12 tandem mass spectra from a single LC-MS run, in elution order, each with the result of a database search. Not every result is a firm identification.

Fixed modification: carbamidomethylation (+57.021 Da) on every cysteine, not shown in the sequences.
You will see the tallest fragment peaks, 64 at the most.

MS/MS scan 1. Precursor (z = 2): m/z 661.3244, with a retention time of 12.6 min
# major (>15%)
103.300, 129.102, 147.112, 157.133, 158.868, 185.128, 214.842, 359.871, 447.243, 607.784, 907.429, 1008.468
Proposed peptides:
  ALETDETRGAMK 0.90
Modifications: none; Explained intensity: 63%
Peak identities:
ion	m/z
y1-H2O+	129.102
y1+	147.112
a2+	157.133
b2+	185.128
y8+	907.429
y9+	1008.468

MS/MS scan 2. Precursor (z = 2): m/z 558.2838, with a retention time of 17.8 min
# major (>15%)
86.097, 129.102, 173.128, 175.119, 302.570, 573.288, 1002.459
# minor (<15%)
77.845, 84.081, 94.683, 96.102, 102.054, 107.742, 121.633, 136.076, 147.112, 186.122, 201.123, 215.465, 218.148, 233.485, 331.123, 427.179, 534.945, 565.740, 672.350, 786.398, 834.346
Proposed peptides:
  ISENVPEEAK 0.99
Modifications: none; Explained intensity: 68%
Peak identities:
ion	m/z
Imm-K-NH3	84.081
Imm-L/I	86.097
Imm-E	102.054
y1-H2O+	129.102
y1+	147.112
a2+	173.128
b2+	201.123
y2+	218.148
internal SEN	331.123
b4-NH3+	427.179
y5+	573.288
y6+	672.350
y7+	786.398
y9+	1002.459

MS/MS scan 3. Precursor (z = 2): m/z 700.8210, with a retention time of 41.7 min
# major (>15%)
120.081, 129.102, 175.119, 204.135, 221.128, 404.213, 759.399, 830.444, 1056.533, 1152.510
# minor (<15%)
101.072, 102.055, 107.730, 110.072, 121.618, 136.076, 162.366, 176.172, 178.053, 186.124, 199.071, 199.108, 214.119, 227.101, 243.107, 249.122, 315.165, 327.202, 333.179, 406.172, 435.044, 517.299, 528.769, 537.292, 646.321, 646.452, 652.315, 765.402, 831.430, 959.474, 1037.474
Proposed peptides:
  TFDDYNQIAEGK 0.99
Modifications: none; Explained intensity: 55%
Peak identities:
ion	m/z
Imm-Q	101.072
Imm-E	102.055
Imm-F	120.081
y1-H2O+	129.102
Imm-Y	136.076
y2-H2O+	186.124
y2+	204.135
a2+	221.128
internal NQ	243.107
b2+	249.122
y3-H2O+	315.165
y3+	333.179
y4+	404.213
internal YNQ	406.172
y5+	517.299
y7+	759.399
y9+	1037.474
y10+	1152.510

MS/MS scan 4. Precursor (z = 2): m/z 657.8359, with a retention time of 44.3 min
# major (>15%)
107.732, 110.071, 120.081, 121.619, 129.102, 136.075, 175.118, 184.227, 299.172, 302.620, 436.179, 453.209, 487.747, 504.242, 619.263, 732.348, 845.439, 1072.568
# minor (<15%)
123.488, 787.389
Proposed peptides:
  GANNLILDEAER 0.99
Modifications: none; Explained intensity: 53%
Peak identities:
ion	m/z
y1+	175.118
b5-NH3+	453.209
y4+	504.242
y5+	619.263
y6+	732.348
y7+	845.439
y9+	1072.568

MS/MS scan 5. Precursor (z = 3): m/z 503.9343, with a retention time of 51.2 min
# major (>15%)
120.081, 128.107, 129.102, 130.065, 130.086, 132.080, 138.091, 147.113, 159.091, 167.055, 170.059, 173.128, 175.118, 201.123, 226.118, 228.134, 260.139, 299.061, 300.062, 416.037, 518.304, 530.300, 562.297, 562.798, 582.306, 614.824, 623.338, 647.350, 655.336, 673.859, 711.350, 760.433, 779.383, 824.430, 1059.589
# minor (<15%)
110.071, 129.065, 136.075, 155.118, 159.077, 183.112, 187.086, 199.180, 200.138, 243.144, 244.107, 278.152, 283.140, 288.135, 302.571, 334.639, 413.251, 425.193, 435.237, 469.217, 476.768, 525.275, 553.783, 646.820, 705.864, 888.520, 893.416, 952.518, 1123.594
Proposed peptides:
  VTWGNKIEFLM[+15.9949]R 0.99
Modifications: oxidation on M11; Explained intensity: 57%
Peak identities:
ion	m/z
Imm-F	120.081
Imm-W	159.091
a2+	173.128
y1+	175.118
b2-H2O+	183.112
b2+	201.123
y4-NH3++	283.140
internal GNKI	413.251
y3+	435.237
y7++	476.768
y4-CH4SO+	518.304
y8-NH3++	525.275
y9-CH4SO++	530.300
y9-NH3++	553.783
y9++	562.297
y9++ isotope	562.798
y4+	582.306
y10-CH4SO++	623.338
y10-NH3++	646.820
y5-CH4SO+	647.350
y10++	655.336
y11-CH4SO++	673.859
y11++	705.864
y5+	711.350
y6-CH4SO+	760.433
y6+	824.430
y7+	952.518
y9-CH4SO+	1059.589
y9+	1123.594

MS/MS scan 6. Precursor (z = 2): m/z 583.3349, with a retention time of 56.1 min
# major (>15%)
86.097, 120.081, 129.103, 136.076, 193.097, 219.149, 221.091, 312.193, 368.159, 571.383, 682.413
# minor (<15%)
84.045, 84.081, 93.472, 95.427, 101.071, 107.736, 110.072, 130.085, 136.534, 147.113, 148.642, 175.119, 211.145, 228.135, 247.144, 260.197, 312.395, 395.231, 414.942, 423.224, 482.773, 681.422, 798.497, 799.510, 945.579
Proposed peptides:
  GYFVQPTILK 0.99
Modifications: none; Explained intensity: 80%
Peak identities:
ion	m/z
Imm-Q-NH3	84.045
Imm-K-NH3	84.081
Imm-L/I	86.097
Imm-Q	101.071
Imm-F	120.081
y1-H2O+	129.103
y1-NH3+	130.085
Imm-Y	136.076
y1+	147.113
a2+	193.097
internal FV-CO	219.149
b2+	221.091
internal VQ	228.135
internal FV	247.144
y2+	260.197
internal PTI	312.193
b3+	368.159
y5+	571.383
y6-H2O+	681.422
y6-NH3+	682.413
y8+	945.579

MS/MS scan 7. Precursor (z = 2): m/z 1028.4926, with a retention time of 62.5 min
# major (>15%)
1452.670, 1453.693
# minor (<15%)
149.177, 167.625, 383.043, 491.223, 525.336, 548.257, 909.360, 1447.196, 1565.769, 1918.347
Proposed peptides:
  GAQYALPANSVCYIGCVGR 0.60
  anything else 0.40
Peak identities:
ion	m/z
b5+	491.223
y5+	548.257
y13+	1452.670
b15+	1565.769

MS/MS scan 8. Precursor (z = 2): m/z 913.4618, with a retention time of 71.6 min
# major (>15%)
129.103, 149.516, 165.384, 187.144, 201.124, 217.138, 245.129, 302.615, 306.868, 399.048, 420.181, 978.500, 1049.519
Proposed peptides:
  MLASNFLAQSEALM[+15.9949]VGK 0.60
  anything else 0.40
Peak identities:
ion	m/z
y1-H2O+	129.103
a2+	217.138
b2+	245.129
y9+	978.500
y10+	1049.519

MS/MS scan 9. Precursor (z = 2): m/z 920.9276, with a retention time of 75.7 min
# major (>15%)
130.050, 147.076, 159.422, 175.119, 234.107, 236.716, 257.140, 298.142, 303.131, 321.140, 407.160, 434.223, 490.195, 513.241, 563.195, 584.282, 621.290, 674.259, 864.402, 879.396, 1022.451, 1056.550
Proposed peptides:
  TSTM[+15.9949]AILDAGDSDILSSQ 0.90
Modifications: oxidation on M4; Explained intensity: 58%
Peak identities:
ion	m/z
y1-NH3+	130.050
y1+	147.076
y2+	234.107
y3-H2O+	303.131
y3+	321.140
internal STM[+15.9949]A	407.160
y4+	434.223
b5-H2O+	490.195
b6+	621.290
y8+	864.402

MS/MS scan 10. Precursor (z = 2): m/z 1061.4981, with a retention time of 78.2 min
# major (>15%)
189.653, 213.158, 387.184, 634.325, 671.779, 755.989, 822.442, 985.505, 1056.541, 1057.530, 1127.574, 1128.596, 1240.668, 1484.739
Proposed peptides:
  SLYNCDELAAYSGTALAFR 0.90
Modifications: only the fixed ones; Explained intensity: 62%
Peak identities:
ion	m/z
y8+	822.442
y9+	985.505
y10+	1056.541
y11+	1127.574
y12+	1240.668
y14+	1484.739

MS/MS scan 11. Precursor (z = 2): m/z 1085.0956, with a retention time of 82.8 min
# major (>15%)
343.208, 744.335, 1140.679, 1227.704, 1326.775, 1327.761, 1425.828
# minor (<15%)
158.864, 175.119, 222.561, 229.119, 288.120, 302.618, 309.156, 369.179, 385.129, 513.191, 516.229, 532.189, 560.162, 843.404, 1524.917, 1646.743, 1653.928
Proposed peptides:
  LDESAEVVVSPPTLYLLPAR 0.90
Modifications: none; Explained intensity: 77%
Peak identities:
ion	m/z
y1+	175.119
b2+	229.119
internal ESA	288.120
y3+	343.208
b5+	516.229
b7+	744.335
b8+	843.404
y10+	1140.679
y11+	1227.704
y12+	1326.775
y13+	1425.828
y14+	1524.917
y15+	1653.928

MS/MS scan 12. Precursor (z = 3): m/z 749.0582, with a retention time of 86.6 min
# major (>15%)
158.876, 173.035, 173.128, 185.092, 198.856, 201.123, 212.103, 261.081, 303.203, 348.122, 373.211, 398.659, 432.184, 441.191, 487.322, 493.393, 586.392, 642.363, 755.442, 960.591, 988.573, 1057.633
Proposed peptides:
  M[+15.9949]AEYSVTTAFAPNFLVALVGK 0.90
Modifications: oxidation on M1; Explained intensity: 49%
Peak identities:
ion	m/z
y3+	303.203
b3+	348.122
internal VTTA	373.211
y5+	487.322
y6+	586.392
internal PNFLVA	642.363
y9+	960.591
y10+	1057.633

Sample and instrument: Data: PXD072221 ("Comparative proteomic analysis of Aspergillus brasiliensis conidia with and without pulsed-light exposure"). The sample was taken from Aspergillus brasiliensis CBS 101740. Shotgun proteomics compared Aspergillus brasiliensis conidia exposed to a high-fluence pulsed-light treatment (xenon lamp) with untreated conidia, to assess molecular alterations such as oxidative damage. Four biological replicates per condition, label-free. Conditions of this sample: strain: CBS 101740; material: conidia; treatment: pulsed light; dose: 1.24 J/cm2. The protease here was trypsin. What were the spectra measured on? Q Exactive HF.